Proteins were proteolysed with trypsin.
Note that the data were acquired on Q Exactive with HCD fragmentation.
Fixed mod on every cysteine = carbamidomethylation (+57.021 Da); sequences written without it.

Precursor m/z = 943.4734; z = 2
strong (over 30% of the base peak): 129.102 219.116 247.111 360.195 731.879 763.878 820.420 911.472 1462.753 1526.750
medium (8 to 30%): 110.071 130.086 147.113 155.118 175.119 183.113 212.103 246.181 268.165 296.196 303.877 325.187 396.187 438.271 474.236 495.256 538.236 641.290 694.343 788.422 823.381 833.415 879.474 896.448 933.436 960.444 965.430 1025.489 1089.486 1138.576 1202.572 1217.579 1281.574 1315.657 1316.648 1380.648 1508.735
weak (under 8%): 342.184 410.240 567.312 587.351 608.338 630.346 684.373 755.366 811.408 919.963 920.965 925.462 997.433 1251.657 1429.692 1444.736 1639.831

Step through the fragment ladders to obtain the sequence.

The precursor m/z of 943.4734 at charge 2+ translates to a neutral mass of 1884.932 Da.

Series: y; read from: C-terminus; start: water plus a proton (19.018):
y1 147.113: +128.095 = K
y2 246.181: +99.068 = V
y(n) 694.343: +448.162 = a stretch of undetermined residues
y(n) 823.381: +129.038 = E
y(n) 960.444: +137.063 = H
y(n) 1089.486: +129.042 = E
y(n) 1202.572: +113.086 = L/I
y(n) 1315.657: +113.085 = L/I
y(n) 1429.692: +114.035 = N
y(n) 1526.750: +97.058 = P
y(n) 1639.831: +113.081 = L/I
Spacing between the final y ion and MH+: 246.11 = a gap (could be M(+15.99) + V, in either order)

The b-ion series, read from the N-terminus, with a start of 1.007 (one proton):
b2 247.111: +246.104 = a gap (could be M(+15.99) + V, in either order)
b3 360.195: +113.084 = L/I
b(n) 684.373: +324.178 = a stretch of undetermined residues

Putting the steps together: {246.104}LPNLLEHE{448.162}VK. This is not a full sequence. Any L could be I.

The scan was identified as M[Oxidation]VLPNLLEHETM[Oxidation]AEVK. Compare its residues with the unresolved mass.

246.104: M[Oxidation]V, 246.104 by calculation
448.162: TM[Oxidation]AE, 448.163 by calculation
Peptide mass: 1884.933 Da (calculated).

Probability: 99%
Interpreted peaks: 147.113 = y1 +K, 246.181 = y2 +V, 694.343 = y6, 823.381 = y7 +E, 960.444 = y8 +H, 1089.486 = y9 +E, 1202.572 = y10 +L, 1315.657 = y11 +L, 1429.692 = y12 +N, 1526.750 = y13 +P, 763.878 = y13(2+), 1639.831 = y14 +L, 820.420 = y14(2+), 247.111 = b2 +M[Oxidation]V, 360.195 = b3 +L, 684.373 = b6 +PNL, 129.102 = y1-H2O, 130.086 = y1-NH3, 630.346 = y6-CH4SO, 896.448 = y8-CH4SO, 1025.489 = y9-CH4SO, 1138.576 = y10-CH4SO, 1251.657 = y11-CH4SO, 1462.753 = y13-CH4SO, 1508.735 = y13-H2O, 731.879 = y13-CH4SO(2+), 755.366 = y13-NH3(2+), 788.422 = y14-CH4SO(2+), 811.408 = y14-H2O(2+), 183.113 = b2-CH4SO, 296.196 = b3-CH4SO, 342.184 = b3-H2O, 219.116 = a2, 911.472 = precursor-CH4SO(2+), 212.103 = int PN, 325.187 = int LPN, 438.271 = int LPNL, 567.312 = int PNLLE, 110.071 = H immonium